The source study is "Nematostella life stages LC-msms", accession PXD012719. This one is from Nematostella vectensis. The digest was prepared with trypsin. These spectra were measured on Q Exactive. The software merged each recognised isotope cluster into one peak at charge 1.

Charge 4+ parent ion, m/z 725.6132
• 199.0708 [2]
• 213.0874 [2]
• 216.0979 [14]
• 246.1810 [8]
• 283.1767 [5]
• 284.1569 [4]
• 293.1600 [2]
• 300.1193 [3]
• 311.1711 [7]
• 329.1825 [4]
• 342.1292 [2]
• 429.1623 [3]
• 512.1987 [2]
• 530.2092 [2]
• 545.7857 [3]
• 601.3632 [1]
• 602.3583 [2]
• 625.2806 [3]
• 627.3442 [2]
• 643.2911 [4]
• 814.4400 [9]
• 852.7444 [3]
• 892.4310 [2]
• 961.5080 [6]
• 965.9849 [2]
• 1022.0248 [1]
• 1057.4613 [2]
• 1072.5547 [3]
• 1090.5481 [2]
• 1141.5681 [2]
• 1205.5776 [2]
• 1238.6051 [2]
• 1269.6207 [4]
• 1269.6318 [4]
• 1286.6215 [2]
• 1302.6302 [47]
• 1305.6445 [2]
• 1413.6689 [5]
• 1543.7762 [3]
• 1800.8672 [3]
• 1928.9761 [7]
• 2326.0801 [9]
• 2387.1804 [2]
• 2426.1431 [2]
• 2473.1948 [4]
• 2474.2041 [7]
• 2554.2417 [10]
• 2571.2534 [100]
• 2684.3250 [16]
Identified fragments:
y2 +VK	246.1810
y5 +RAE	602.3583
y7 +PD	814.4400
y8 +F	961.5080
y9 +E	1090.5481
y9^2	545.7857
y10 +D	1205.5776
y11 +P	1302.6302
y13 +LQ	1543.7762
y15 +QE	1800.8672
y16 +K	1928.9761
y20	2387.1804
y21 +S	2474.2041
y22 +P	2571.2534
y23 +L	2684.3250
b2 +NT	216.0979
b3 +L	329.1825
y9-H2O	1072.5547
y12-NH3	1413.6689
y15-NH3^2	892.4310
y22-NH3	2554.2417
b2-NH3	199.0708
b3-H2O	311.1711
int(PD)	213.0874
int(PSD)	300.1193
int(PDE)	342.1292
int(PSDE)	429.1623
int(PSDET)	530.2092
int(PSDETI)	643.2911
Interpretation: NTLPSDETIKQELQPDEFPDRAEVK (confident, 99%)
PTMs: none | Theoretical neutral mass: 2898.4247 Da | Error: -0.3 ppm | Intensity explained: 83% | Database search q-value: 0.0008 | Protein's organism: Nematostella vectensis | Measured neutral mass: 2898.424 Da